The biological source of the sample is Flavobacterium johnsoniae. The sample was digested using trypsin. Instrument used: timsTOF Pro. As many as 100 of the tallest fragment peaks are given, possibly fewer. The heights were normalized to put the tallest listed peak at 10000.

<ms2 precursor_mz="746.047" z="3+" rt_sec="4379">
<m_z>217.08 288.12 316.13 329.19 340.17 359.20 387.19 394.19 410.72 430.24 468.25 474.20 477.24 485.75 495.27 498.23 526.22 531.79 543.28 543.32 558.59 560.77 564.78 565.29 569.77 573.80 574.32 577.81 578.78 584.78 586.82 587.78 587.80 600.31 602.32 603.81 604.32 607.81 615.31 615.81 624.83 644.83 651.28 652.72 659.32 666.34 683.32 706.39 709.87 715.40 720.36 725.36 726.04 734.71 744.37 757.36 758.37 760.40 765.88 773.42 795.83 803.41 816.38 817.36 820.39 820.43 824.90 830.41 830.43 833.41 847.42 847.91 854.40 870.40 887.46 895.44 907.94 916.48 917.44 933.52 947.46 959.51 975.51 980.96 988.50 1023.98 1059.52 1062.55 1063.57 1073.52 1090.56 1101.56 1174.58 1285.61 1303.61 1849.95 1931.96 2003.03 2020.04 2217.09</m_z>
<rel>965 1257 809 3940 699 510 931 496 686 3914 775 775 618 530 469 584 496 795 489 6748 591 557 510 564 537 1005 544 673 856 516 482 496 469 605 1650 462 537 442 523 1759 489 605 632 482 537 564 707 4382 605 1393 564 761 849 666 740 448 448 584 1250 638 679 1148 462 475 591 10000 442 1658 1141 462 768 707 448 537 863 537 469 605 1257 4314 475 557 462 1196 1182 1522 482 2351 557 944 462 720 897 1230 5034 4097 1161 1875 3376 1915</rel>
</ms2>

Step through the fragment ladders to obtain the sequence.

The neutral mass is 2235.119 Da for the 3+ precursor at m/z 746.047.

y-ion series, C-terminus onward, starting at 19.018 (water plus a proton):
y? 329.19: +310.17 = a gap, left open
y? 430.24: +101.05 = T
y? 543.32: +113.08 = L/I
y? 706.39: +163.07 = Y
y? 820.43: +114.04 = N
y? 933.52: +113.09 = L/I
y? 1062.55: +129.03 = E
y? 1849.95: +787.40 = a gap, left open
y? 2020.04: +170.09 = a gap consistent with A + V, or G + L/I
Step from the final y ion to the whole peptide (MH+): 216.09 = a gap consistent with D + T, or E + S

b series, read from the N-terminus, beginning at a proton (1.007):
b2 217.08: +216.07 = a gap consistent with D + T, or E + S
b3 288.12: +71.04 = A
b4 387.19: +99.07 = V
b6 602.32: +215.13 = a gap consistent with K + S
b7 715.40: +113.08 = L/I
b8 830.43: +115.03 = D
b9 887.46: +57.03 = G
b10 988.50: +101.04 = T
b11 1174.58: +186.08 = W
b12 1303.61: +129.03 = E

The steps fix [gap 216.07]AV[gap 215.13]LDGTWELNYLT[gap 310.17], where a mass stands for residues that they leave open. L = Leu or Ile.

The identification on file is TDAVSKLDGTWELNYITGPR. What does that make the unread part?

The gap of 216.07 is TD, calculated 216.075.
The gap of 215.13 is SK, calculated 215.127.
The gap of 310.17 is GPR, calculated 310.175.
Its calculated mass is 2235.117 Da, and the precursor gives 2235.119.

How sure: high, 99%
Identified fragments:
b(2)+ 217.08
b(3)+ 288.12
int(WE) 316.13
y(3)+ 329.19
a(4)+ 359.20
b(4)+ 387.19
y(7)++ 410.72
y(4)+ 430.24
int(GTWE) 474.20
b(10)-H2O++ 485.75
y(9)++ 531.79
y(5)+ 543.32
a(6)+ 574.32
b(11)-H2O++ 578.78
b(11)++ 587.80
b(6)+ 602.32
y(10)-H2O++ 615.81
y(10)++ 624.83
y(11)-H2O++ 666.34
y(6)+ 706.39
b(7)+ 715.40
b(14)-NH3++ 757.36
b(14)++ 765.88
y(7)-NH3+ 803.41
y(7)+ 820.43
b(8)+ 830.43
b(15)++ 847.42
b(9)+ 887.46
b(16)-NH3++ 895.44
y(8)-NH3+ 916.48
y(8)+ 933.52
b(10)+ 988.50
y(19)-NH3++ 1059.52
y(9)+ 1062.55
b(11)+ 1174.58
b(12)-H2O+ 1285.61
b(12)+ 1303.61
y(16)+ 1849.95
y(17)-NH3+ 1931.96
y(18)-NH3+ 2003.03
y(18)+ 2020.04